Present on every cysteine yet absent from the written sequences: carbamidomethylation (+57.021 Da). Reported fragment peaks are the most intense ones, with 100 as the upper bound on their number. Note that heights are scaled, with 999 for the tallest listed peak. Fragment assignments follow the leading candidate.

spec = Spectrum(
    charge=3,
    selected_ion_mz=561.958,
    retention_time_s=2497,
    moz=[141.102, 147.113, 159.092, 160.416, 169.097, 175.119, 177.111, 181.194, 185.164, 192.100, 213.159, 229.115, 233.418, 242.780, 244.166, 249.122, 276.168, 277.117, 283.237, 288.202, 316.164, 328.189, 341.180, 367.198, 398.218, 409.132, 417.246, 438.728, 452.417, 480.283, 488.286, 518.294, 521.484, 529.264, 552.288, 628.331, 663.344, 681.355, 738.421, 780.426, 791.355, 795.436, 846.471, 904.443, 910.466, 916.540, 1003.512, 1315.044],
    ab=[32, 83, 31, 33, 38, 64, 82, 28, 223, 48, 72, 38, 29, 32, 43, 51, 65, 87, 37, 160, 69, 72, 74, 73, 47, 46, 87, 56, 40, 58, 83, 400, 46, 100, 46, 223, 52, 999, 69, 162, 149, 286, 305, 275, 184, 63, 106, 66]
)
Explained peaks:
175.119 y1 +R
288.202 y2 +L
417.246 y3 +E
518.294 y4 +T
681.355 y5 +Y
341.180 y5++
780.426 y6 +V
277.117 b2 +FE
791.355 b7
904.443 b8 +L
1003.512 b9 +V
663.344 y5-H2O
249.122 a2
185.164 int LV-CO
213.159 int LV
328.189 int DLV
Assignment: FEVKGDDLVYTELR
Reliability: 99%
PTMs: none; Chemical formula: C76H118N18O25; Theoretical neutral mass: 1682.8516 Da; Matched intensity: 55%; Neutral mass: 1682.852 Da; Residues whose order the peaks leave open: F1-E2, V3-D7

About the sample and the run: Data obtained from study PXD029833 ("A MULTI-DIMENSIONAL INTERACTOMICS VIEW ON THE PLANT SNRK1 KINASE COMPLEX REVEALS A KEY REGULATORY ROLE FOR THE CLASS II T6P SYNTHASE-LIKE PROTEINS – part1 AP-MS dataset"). This one is from Arabidopsis thaliana. Proteolysis was carried out with trypsin.